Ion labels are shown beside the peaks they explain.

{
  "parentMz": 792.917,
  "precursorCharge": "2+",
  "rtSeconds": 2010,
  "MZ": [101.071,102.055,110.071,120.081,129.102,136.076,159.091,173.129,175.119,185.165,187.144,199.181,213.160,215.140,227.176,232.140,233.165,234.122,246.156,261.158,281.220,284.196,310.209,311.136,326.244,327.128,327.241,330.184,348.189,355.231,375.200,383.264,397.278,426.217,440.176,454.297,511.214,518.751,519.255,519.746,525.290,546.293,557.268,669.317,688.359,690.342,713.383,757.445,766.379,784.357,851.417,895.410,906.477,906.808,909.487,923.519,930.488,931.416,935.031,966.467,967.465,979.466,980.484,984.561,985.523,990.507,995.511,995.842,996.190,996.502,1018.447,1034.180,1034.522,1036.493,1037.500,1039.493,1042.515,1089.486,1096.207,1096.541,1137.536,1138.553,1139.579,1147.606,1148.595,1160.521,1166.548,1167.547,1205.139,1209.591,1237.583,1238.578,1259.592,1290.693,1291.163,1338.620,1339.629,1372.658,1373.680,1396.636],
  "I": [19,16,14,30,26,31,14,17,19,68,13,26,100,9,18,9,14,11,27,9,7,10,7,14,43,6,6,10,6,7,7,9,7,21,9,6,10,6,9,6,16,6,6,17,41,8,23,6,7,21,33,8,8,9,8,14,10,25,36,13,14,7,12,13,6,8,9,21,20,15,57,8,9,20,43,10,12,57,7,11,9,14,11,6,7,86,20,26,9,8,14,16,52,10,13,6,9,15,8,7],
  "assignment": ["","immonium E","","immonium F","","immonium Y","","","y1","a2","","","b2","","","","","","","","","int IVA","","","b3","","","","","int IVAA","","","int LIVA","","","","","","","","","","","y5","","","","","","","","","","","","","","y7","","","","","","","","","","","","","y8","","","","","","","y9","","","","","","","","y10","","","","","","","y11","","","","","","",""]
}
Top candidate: VLIVAASFDETTYR
P(correct): 99%
Alternatives: none found
Chemical formula: C72H113N17O23
Calculated monoisotopic mass: 1583.8195 Da
Share of listed intensity explained: 36%
Bonds covered: 8 of 13
Observed mass: 1583.819 Da
Order not fixed by the main ion series: V1-L2, F8-D9, E10-Y13

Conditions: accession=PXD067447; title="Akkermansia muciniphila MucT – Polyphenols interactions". Sample species: Akkermansia muciniphila ATCC BAA-835. Cell pellets lysed by sonication in Tris buffer, proteins reduced, alkylated and trypsin digested; peptides analysed by nanoLC-MS/MS on an nLC1000 with an Orbitrap Exploris 480. Sample details: strain: MucT (ATCC BAA-835); material: cells; medium: basal medium; treatment: vehicle control; time: 12 h. Proteins were digested with trypsin. Instrument: Orbitrap Exploris 480 (fragmentation by HCD).